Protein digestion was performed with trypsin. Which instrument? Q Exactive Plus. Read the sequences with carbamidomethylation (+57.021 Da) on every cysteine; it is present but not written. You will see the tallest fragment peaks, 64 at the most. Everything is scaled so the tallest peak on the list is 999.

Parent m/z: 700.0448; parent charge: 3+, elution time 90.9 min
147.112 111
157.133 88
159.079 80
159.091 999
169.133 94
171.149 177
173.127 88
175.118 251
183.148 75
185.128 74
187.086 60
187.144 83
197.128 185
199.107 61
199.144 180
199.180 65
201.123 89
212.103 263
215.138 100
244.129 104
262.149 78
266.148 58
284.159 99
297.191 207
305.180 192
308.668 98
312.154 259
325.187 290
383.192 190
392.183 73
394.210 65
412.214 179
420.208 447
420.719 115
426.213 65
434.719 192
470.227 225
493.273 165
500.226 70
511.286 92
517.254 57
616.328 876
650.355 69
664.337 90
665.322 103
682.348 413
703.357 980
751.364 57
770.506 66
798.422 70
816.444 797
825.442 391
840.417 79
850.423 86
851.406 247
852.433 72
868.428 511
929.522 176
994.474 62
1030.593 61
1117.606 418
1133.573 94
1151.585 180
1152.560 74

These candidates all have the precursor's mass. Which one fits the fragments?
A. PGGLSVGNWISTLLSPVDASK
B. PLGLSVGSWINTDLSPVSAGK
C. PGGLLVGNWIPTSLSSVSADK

Best fit: A
Count of matched b and y ions: 15 for A, 1 for B and 4 for C.

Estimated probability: 0.99
Explained peaks:
159.091 → imm. W
703.357 → y7
616.328 → y6
816.444 → y8
868.428 → b9
420.208 → y4
1117.606 → y11
682.348 → b8
325.187 → b4
212.103 → b3
312.154 → internal PVD
851.406 → b9-NH3
297.191 → a4
305.180 → y3
383.192 → internal PVDA
197.128 → internal PV
1151.585 → b12-H2O
412.214 → b5
929.522 → y9
493.273 → b6-H2O
147.112 → y1
244.129 → internal SVG
665.322 → b8-NH3
215.138 → internal TL
284.159 → internal SPV
308.668 → y6^2
169.133 → internal PV-CO
511.286 → b6
664.337 → b8-H2O
201.123 → internal LS
173.127 → internal LS-CO
850.423 → b9-H2O
187.144 → internal TL-CO
1152.560 → b12-NH3
394.210 → b5-H2O
266.148 → internal SPV-H2O